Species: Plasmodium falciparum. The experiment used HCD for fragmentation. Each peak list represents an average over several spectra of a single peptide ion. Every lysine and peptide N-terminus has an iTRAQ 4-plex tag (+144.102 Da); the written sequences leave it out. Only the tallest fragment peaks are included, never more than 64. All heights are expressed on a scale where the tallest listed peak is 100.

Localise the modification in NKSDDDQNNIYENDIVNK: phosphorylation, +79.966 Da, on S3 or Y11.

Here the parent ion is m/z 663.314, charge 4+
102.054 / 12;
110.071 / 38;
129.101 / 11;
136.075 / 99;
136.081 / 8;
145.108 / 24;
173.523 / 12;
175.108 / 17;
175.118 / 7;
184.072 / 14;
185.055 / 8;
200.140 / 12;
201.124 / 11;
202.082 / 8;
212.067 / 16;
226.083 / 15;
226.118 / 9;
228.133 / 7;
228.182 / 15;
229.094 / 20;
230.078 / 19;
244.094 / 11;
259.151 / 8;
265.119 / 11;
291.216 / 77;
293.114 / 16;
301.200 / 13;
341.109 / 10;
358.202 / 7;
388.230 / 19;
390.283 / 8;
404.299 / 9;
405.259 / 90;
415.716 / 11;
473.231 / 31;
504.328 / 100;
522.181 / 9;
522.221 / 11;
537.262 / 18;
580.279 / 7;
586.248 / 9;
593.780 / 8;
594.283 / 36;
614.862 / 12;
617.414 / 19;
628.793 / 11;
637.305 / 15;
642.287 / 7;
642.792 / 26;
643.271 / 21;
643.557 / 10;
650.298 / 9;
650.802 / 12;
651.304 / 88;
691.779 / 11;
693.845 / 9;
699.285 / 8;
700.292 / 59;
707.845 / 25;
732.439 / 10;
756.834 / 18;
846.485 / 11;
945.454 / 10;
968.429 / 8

The answer is S3, corresponding to NKS(ph)DDDQNNIYENDIVNK. b8++ at 643.271, b9++ at 700.292 and b10++ at 756.834 will fit S3 but will not fit Y11.

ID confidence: very strong
Ions assigned: 504.328: y3, 136.075: imm(Y), 405.259: y2, 651.304: b9-H3PO4++, 291.216: y1, 700.292: b9++, 594.283: b8-H3PO4++, 473.231: b6-H3PO4++, 707.845: b10-H3PO4++, 145.108: intact tag, 643.271: b8++, 229.094: int. NN, 388.230: y2-NH3, 230.078: int. ND, 617.414: y4, 537.262: b7-H3PO4++, 756.834: b10++, 293.114: int. YE, 102.054: imm(E), 200.140: int. NI-CO, 846.485: y6, 415.716: b5-H3PO4++, 691.779: b9-NH3++, 265.119: int. YE-CO, 522.221: b6++, 244.094: int. DQ, 945.454: b6-H3PO4, 732.439: y5, 586.248: b7++, 522.181: int. YEND, 968.429: b14-H3PO4++, 259.151: b1, 202.082: int. ND-CO, 228.133: int. NI, 358.202: b4-H3PO4++